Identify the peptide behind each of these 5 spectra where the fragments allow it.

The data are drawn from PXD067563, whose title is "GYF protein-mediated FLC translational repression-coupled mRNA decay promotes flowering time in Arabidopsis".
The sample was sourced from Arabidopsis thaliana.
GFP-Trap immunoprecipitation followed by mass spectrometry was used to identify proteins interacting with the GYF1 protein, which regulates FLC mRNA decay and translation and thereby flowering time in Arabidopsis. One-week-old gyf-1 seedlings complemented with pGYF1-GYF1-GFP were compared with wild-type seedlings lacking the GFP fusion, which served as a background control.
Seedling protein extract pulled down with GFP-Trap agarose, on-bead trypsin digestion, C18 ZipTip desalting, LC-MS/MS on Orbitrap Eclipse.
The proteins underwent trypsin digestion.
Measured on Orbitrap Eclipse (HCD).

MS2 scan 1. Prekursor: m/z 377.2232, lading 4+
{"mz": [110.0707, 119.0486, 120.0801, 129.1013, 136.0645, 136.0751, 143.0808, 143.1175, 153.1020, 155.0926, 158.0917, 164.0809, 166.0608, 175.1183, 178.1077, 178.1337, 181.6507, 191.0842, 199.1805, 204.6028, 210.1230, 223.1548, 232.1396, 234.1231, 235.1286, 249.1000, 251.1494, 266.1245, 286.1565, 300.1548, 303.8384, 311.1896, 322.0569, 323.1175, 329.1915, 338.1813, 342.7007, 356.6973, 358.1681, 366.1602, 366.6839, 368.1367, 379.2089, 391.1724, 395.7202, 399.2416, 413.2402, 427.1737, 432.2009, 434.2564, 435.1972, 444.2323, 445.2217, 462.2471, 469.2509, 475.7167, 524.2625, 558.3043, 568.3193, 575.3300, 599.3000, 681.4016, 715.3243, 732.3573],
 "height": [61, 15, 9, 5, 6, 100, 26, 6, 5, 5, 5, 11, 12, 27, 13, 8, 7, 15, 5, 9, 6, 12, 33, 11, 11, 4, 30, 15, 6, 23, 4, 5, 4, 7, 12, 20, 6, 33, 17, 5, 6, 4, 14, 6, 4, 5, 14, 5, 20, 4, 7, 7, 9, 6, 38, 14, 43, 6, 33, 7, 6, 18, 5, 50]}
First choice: LHQPVHLLVGT(-18.01)PGR (90%)
Modifications: dehydration on T11; Calculated mass: 1504.8627 Da; Bonds covered: 10 of 13; Species: Arabidopsis thaliana; Residues whose order the peaks leave open: L1-H2, P4-V5, G10-T11
Peak labels:
ion	m/z
immonium H	110.0707
y1-NH3+	158.0917
y1+	175.1183
a2+	223.1548
y2+	232.1396
y5++	235.1286
b2+	251.1494
y9+++	311.1896
y3+	329.1915
b6++	356.6973
b3+	379.2089
b7++	413.2402
internal HQPV	462.2471
y5+	469.2509
b5-NH3+	558.3043
y6+	568.3193
b5+	575.3300
y7+	681.4016

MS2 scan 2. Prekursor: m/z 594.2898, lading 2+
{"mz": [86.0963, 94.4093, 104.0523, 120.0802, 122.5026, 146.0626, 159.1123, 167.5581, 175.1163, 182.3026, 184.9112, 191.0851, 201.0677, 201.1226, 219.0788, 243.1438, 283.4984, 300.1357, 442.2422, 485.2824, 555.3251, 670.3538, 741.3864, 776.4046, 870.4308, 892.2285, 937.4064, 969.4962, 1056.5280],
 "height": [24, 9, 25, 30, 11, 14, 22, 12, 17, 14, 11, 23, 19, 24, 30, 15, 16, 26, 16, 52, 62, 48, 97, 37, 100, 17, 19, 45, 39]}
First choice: MSVEADIN(-17.03)GLR (70%)
Peak labels:
ion	m/z
immonium L/I	86.0963
immonium M	104.0523
y1+	175.1163
a2+	191.0851
b2-H2O+	201.0677
b2+	219.0788
b3-H2O+	300.1357
y4+	442.2422
y5+	555.3251
y6+	670.3538
y7+	741.3864
y8+	870.4308
y9+	969.4962
y10+	1056.5280

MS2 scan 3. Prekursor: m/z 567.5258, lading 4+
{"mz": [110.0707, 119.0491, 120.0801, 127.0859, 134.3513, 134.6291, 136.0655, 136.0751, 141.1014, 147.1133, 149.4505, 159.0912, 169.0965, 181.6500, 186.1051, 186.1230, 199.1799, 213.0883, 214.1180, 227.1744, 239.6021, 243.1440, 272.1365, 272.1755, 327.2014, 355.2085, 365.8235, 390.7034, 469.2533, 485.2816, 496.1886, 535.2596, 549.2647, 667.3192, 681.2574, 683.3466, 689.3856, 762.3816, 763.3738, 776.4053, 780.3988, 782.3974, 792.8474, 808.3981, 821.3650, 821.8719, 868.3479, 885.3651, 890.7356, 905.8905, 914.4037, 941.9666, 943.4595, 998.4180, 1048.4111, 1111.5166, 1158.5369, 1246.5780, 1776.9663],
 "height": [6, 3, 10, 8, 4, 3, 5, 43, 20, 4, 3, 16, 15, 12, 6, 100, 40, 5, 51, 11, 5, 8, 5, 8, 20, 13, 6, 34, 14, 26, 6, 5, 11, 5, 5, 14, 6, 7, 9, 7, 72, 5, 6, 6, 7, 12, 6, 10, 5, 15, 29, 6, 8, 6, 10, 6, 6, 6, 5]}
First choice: NVIIWGN(+0.98)HSSSQYPDVNHAK (90%); or NVIIWGNHSSSQ(+0.98)YPDVNHAK (10%)
The site of the modification is ambiguous.
Modifications: deamidation on N7; Calculated mass: 2266.0767 Da; Bonds covered: 11 of 19; Residues whose order the peaks leave open: N1-V2, N7-Q12, D15-V16, H18-A19
Peak labels for the first candidate:
ion	m/z
immonium H	110.0707
immonium Y	136.0751
y1+	147.1133
immonium W	159.0912
a2+	186.1230
internal II-CO	199.1799
internal PD	213.0883
b2+	214.1180
internal II	227.1744
b3+	327.2014
y3+	355.2085
y7++	390.7034
y4+	469.2533
y6+	683.3466
y7-H2O+	762.3816
y7-NH3+	763.3738
y7+	780.3988
y14++	792.8474
y15++	821.3650
y15++ isotope	821.8719
y16-NH3++	905.8905
y16++	914.4037
y8+	943.4595

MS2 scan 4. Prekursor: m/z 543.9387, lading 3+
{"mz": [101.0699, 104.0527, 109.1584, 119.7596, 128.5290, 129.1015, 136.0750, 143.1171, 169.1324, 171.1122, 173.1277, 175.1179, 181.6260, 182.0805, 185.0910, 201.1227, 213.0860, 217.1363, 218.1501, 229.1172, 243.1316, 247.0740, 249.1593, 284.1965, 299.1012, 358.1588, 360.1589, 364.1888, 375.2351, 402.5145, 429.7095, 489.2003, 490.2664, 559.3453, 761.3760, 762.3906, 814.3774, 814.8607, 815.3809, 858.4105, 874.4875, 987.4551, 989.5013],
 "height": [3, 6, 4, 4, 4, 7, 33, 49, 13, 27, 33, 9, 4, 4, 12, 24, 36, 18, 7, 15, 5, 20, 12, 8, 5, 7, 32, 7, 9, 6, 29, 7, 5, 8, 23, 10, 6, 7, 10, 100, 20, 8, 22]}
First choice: AVLMDLEPGT(-18.01)MDSLR (40%); or AVLMDLEPGT(-18.01)MDSIR (40%)
These differ only by I and L, which have the same mass.
Peak labels for the first candidate:
ion	m/z
immonium M	104.0527
a2+	143.1171
b2+	171.1122
internal SL-CO	173.1277
y1+	175.1179
internal SL	201.1227
internal DL	229.1172
internal LE	243.1316
internal MD	247.0740
b3+	284.1965
internal DLE	358.1588
internal LMD	360.1589
y3+	375.2351
y8++	429.7095
internal MDLE	489.2003
y4+	490.2664
y8+	858.4105
y9+	987.4551

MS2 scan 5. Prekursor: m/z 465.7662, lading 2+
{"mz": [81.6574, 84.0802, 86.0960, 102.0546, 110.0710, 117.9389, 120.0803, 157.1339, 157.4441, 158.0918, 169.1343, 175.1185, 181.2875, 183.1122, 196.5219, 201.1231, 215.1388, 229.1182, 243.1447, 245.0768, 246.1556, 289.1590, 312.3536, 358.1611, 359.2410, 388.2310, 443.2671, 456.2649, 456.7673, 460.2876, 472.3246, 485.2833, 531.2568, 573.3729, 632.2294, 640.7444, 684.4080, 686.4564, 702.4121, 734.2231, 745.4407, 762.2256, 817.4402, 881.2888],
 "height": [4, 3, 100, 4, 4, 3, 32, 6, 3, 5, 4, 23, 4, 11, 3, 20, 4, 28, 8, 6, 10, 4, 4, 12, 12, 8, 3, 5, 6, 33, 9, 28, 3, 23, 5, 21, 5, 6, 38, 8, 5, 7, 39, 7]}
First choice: LDELTLAR (99%)
Modifications: none; Calculated mass: 929.5182 Da; Bonds covered: 7 of 7; Residues whose order the peaks leave open: none
Peak labels:
ion	m/z
immonium L/I	86.0960
immonium E	102.0546
y1-NH3+	158.0918
y1+	175.1185
a2+	201.1231
internal LT	215.1388
b2+	229.1182
internal DE	245.0768
y2+	246.1556
b3+	358.1611
y3+	359.2410
y4+	460.2876
y5+	573.3729
y6-H2O+	684.4080
y6+	702.4121
y7+	817.4402